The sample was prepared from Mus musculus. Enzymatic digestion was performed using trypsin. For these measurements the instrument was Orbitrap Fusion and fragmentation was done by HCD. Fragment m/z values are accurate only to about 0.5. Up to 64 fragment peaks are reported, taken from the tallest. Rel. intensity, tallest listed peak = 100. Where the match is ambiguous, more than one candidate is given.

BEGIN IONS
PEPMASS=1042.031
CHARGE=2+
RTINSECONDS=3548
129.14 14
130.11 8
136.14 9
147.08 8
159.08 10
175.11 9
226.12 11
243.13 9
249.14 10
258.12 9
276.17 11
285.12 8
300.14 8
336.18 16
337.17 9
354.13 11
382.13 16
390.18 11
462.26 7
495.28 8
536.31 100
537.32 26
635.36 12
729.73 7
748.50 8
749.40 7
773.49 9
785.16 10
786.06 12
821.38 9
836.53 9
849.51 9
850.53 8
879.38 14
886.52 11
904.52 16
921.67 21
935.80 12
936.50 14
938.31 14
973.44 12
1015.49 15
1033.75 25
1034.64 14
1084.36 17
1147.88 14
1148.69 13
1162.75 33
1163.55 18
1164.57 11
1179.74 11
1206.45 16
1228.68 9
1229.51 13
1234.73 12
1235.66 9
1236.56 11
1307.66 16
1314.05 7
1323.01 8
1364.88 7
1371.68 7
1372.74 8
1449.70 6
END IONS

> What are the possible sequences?
YLSFNSHSLITANVPYEK (confidence 0.99)

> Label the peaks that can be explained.
y1-H2O at 129.14, y1 at 147.08, a2 at 249.14, y2-H2O at 258.12, y2 at 276.17, a3 at 336.18, y4 at 536.31, y4 isotope at 537.32, y5 at 635.36, a7 at 821.38, b7 at 849.51, y8 at 921.67, b8 at 936.50, y9 at 1034.64, b10 at 1162.75, y11 at 1234.73, y11 isotope at 1235.66, y12 at 1371.68, y12 isotope at 1372.74

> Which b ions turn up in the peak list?
b7, b8 and b10.

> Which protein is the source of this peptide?
F-box/WD repeat-containing protein 8 (Fbxw8, Q8BIA4), residues 519 to 536.

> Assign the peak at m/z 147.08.
m/z 147.08 is y1: the last residue (K), charge 1+.

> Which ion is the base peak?
Ion y4 is the peak at m/z 536.31: the last 4 residues (PYEK), charge 1+.